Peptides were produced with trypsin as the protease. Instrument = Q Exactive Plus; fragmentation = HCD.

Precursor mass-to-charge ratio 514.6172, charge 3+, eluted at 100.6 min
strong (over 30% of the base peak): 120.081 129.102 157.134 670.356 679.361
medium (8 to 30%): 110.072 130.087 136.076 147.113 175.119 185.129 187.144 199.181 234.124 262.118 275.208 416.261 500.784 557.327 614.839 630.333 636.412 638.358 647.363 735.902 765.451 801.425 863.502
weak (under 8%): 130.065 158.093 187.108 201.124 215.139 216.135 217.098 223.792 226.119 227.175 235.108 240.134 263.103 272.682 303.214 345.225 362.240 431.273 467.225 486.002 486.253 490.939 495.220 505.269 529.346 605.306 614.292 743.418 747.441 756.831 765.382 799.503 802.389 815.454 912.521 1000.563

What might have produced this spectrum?
AIEDIHGLM(ox)ALSKK (prob. 0.99)

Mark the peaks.
y_1 at 147.11, y_2 at 275.21, y_3 at 362.24, y_8 at 863.50, y_9 at 1000.56, y_9^2 at 500.78, y_10^2 at 557.33, y_11^2 at 614.84, y_12^2 at 679.36, y_13^2 at 735.90, y_13^3 at 490.94, b_2 at 185.13, y_1-H2O at 129.10, y_1-NH3 at 130.09, y_8-CH4SO at 799.50, y_12-CH4SO^2 at 647.36, y_12-H2O^2 at 670.36, a_2 at 157.13, LS internal at 201.12, SK internal at 216.14, EDIH internal at 495.22, H immonium at 110.07